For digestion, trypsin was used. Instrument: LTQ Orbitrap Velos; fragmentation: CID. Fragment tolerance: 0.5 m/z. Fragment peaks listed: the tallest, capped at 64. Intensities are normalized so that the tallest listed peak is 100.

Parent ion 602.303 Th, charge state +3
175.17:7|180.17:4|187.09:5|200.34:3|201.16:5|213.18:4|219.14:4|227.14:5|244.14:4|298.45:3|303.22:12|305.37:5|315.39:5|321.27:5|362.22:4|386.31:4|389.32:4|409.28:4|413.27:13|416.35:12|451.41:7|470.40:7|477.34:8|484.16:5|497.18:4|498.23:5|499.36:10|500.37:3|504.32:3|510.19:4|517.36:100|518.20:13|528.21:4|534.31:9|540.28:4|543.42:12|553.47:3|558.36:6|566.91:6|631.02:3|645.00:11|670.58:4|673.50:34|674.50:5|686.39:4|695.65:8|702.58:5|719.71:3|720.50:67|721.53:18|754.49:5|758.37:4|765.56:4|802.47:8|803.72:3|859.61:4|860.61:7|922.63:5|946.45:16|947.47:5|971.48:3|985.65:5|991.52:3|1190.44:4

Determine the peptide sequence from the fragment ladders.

The 3+ precursor ion, m/z 602.303, has neutral mass 1803.887 Da.

y ladder, read from the C-terminal end, beginning with water plus a proton (19.018):
y1 175.17: +156.15 = R
y2 303.22: +128.05 = Q
y3 416.35: +113.13 = L/I
y4 517.36: +101.01 = T
y? 673.50: +156.14 = a gap that may be R, or G + V (this step gives no order)
y? 802.47: +128.97 = E
y? 859.61: +57.14 = G
From: last y ion; to: whole peptide (MH+); difference: 945.28 = unidentified residues

b series, read from the N-terminus, beginning at a proton (1.007):
b1 362.22: +361.21 = G with the terminal +304.21
b2 477.34: +115.12 = D
b3 534.31: +56.97 = G
b? 720.50: +186.19 = a gap that may be W, or A + D, or E + G, or S + V (this step gives no order)
b? 946.45: +225.95 = a gap that may be E + P, or L/I + L/I (this step gives no order)

Putting the steps together: (itraq8)-GDG[gap 186.19][gap 225.95]GE[gap 156.14]TLQR. This is not a full sequence. L = Leu or Ile.

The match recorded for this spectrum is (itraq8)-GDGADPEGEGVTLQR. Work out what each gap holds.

AD accounts for the 186.19 gap (calc. 186.064).
PE accounts for the 225.95 gap (calc. 226.095).
GV accounts for the 156.14 gap (calc. 156.090).
The peptide's calculated mass is 1803.891 Da.

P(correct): 99%
Explained peaks: y1 = 175.17; y2 = 303.22; b1 = 362.22; y3 = 416.35; b2 = 477.34; y4-H2O = 499.36; y4 = 517.36; y4 iso1 = 518.20; b3 = 534.31; y10(2+) = 543.42; b9(2+) = 566.91; b11(2+) = 645.00; y6 = 673.50; y6 iso1 = 674.50; b5 = 720.50; b5 iso1 = 721.53; y7 = 802.47; y8 = 859.61; b7 = 946.45; b7 iso1 = 947.47; y9-NH3 = 971.48